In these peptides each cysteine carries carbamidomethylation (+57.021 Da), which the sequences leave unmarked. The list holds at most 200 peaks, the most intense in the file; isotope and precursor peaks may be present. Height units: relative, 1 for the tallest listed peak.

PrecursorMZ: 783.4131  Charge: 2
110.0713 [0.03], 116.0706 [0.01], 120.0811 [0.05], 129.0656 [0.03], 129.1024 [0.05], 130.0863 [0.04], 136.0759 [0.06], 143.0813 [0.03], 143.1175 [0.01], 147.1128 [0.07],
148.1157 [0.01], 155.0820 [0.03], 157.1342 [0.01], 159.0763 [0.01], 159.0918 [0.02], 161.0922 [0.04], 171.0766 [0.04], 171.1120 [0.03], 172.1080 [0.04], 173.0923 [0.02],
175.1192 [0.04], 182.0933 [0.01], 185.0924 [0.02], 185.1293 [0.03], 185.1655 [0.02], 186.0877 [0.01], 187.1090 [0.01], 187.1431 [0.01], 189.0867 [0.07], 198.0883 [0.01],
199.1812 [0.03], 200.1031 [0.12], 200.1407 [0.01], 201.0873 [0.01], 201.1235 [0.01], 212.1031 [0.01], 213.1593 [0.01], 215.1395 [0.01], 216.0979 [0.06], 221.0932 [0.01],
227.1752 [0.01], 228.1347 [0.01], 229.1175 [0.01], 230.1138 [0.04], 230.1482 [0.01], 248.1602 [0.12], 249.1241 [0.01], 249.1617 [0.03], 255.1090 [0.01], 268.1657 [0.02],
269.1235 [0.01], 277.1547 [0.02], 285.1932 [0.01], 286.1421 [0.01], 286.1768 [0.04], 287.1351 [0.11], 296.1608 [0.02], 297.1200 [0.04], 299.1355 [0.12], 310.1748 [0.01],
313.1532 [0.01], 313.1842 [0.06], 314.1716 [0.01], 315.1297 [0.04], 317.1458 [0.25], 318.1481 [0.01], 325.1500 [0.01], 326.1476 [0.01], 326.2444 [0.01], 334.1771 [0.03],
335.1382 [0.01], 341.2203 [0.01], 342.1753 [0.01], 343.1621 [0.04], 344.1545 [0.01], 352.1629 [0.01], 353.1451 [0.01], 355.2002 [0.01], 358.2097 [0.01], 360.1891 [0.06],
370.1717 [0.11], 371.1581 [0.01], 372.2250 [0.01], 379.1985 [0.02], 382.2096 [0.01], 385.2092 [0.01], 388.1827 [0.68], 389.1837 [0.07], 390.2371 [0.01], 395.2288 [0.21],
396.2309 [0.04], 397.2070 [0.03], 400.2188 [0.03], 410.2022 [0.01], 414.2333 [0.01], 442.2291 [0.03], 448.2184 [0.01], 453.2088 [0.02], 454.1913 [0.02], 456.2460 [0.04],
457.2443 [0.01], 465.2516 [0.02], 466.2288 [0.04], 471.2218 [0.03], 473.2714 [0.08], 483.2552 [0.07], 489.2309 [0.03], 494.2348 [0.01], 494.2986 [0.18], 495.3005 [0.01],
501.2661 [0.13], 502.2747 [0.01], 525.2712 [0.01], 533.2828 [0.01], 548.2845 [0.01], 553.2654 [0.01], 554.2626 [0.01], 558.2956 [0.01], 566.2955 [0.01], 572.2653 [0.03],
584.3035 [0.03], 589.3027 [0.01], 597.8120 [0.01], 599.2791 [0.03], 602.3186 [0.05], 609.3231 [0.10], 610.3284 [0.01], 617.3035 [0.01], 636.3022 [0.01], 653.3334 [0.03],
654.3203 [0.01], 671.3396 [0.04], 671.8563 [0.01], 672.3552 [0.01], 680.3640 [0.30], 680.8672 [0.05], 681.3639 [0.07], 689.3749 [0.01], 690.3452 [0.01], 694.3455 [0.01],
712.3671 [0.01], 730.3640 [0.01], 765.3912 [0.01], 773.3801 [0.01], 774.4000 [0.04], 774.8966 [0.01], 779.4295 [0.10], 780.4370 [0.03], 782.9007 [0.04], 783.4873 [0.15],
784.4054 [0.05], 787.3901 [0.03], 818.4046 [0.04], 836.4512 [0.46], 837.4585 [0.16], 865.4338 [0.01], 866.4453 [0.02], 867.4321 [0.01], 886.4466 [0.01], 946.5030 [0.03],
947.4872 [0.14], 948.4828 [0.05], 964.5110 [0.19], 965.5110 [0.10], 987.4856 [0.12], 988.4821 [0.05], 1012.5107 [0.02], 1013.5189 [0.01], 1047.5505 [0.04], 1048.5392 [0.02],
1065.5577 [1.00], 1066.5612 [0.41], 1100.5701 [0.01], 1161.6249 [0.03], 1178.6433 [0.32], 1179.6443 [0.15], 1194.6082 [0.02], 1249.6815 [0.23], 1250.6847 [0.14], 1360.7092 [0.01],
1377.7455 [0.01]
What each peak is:
mz,ion
147.1128,y1 +K
248.1602,y2 +T
395.2288,y3 +F
494.2986,y4 +V
609.3231,y5 +D
680.3640,y6 +A
779.4295,y7 +V
836.4512,y8 +G
964.5110,y9 +Q
1065.5577,y10 +T
533.2828,y10^2
1178.6433,y11 +I
1249.6815,y12 +A
1377.7455,y13 +Q
689.3749,y13^2
189.0867,b2 +TS
317.1458,b3 +Q
388.1827,b4 +A
501.2661,b5 +I
602.3186,b6 +T
787.3901,b8 +QG
129.1024,y1-H2O
130.0863,y1-NH3
230.1482,y2-H2O
946.5030,y9-H2O
947.4872,y9-NH3
1047.5505,y10-H2O
1048.5392,y10-NH3
1161.6249,y11-NH3
1360.7092,y13-NH3
171.0766,b2-H2O
299.1355,b3-H2O
370.1717,b4-H2O
371.1581,b4-NH3
483.2552,b5-H2O
584.3035,b6-H2O
712.3671,b7-H2O
161.0922,a2
360.1891,a4
473.2714,a5
774.4000,precursor-H2O^2
143.1175,internal VA-CO
157.1342,internal AI-CO
171.1120,internal VA
172.1080,internal QA-CO
185.1293,internal AI
186.0877,internal QG
187.1431,internal IT-CO
198.0883,internal SQ-H2O
200.1031,internal QA
212.1031,internal TQ-H2O
215.1395,internal IT
216.0979,internal SQ
228.1347,internal GVA
230.1138,internal TQ
249.1241,internal FT
268.1657,internal AIT-H2O
269.1235,internal SQA-H2O
286.1421,internal VAD
286.1768,internal AIT
287.1351,internal SQA
313.1842,internal QAI
343.1621,internal GVAD
385.2092,internal VADV
400.2188,internal SQAI
414.2333,internal QAIT
120.0811,imm. F
148.1157,y1 M+1
249.1617,y2 M+1
318.1481,b3 M+1
389.1837,b4 M+1
396.2309,y3 M+1
495.3005,y4 M+1
610.3284,y5 M+1
681.3639,y6 M+1
774.8966,precursor-H2O^2 M+1
780.4370,y7 M+1
837.4585,y8 M+1
948.4828,y9-NH3 M+1
965.5110,y9 M+1
1066.5612,y10 M+1
1179.6443,y11 M+1
1250.6847,y12 M+1
Potential peptides:
  TSQAITQGVADVFTK (99%)
Modifications: none; Formula: C68H112N18O24; Explained intensity: 79%; Cleavages seen: 13 of 14; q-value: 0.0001; Protein match: Signal recognition particle receptor FtsY (ftsY, A0A3G8M0T4); Observed mass: 1564.812 Da; Residues the ladder does not order: T1-S2

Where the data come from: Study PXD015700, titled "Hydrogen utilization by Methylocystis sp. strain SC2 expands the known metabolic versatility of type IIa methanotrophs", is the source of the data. The sample analysed here came from Methylocystis hydrogenophila. Recorded for this sample: strain: SC2; material: cells. Enzyme: trypsin. The data come from Q Exactive.